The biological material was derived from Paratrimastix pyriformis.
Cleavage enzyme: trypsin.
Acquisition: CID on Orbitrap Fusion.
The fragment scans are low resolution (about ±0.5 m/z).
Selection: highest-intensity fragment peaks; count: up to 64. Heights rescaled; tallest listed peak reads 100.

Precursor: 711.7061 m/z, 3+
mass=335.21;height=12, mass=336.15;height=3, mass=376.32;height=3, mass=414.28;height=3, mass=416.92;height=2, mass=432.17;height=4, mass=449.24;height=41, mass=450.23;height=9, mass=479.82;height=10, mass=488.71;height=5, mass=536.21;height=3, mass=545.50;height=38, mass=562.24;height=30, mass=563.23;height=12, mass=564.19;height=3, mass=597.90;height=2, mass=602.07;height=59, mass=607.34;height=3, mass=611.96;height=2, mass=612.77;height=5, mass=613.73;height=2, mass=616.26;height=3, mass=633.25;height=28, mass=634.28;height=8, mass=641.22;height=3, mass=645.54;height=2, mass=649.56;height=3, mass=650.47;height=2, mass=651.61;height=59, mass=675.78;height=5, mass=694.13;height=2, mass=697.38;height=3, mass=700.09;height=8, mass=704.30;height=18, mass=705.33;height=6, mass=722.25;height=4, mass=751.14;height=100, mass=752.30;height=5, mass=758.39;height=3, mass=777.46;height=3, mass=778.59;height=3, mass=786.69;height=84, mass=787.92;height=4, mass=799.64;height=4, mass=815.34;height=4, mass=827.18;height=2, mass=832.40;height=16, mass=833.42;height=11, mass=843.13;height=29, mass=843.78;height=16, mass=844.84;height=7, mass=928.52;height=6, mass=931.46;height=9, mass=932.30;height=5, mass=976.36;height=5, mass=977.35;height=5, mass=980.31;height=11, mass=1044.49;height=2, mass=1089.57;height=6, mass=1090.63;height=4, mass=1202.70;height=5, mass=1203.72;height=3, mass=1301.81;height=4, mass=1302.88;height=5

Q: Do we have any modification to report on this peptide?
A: Yes, specifically a TMT 6/10/11-plex tag on the N-terminus and carbamidomethylation on C16.

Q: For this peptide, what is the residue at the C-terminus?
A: Arginine [R].

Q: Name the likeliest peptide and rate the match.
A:
- [+229.1629]-GDNELSMLLVQAAINC[+57.0215]R, probability 0.99

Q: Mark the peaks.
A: {"y2": 335.21, "y3-NH3": 432.17, "y3": 449.24, "y3 13C": 450.23, "b8-H2O^2": 536.21, "b8^2": 545.50, "y4": 562.24, "y4 13C": 563.23, "b9^2": 602.07, "y5-NH3": 616.26, "y5": 633.25, "y5 13C": 634.28, "b10^2": 651.61, "y6": 704.30, "y6 13C": 705.33, "b12^2": 751.14, "b5": 758.39, "b13^2": 786.69, "y7-NH3": 815.34, "y7": 832.40, "y7 13C": 833.42, "b14^2": 843.13, "y8": 931.46, "y8 13C": 932.30, "b7": 976.36, "b16^2": 980.31, "y9": 1044.49, "b8": 1089.57, "b8 13C": 1090.63, "b9": 1202.70, "b9 13C": 1203.72, "b10": 1301.81}

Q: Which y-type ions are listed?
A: y2, y3, y4, y5, y6, y7, y8 and y9.

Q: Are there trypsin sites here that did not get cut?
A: There are none.

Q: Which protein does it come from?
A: 4-hydroxyphenylacetate decarboxylase-activating enzyme fusion protein (PAPYR_2001, A0ABQ8UUK9), residues 371 to 387.

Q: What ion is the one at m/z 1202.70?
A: It is b9 at m/z 1202.70: the first 9 residues (GDNELSMLL), charge 1+.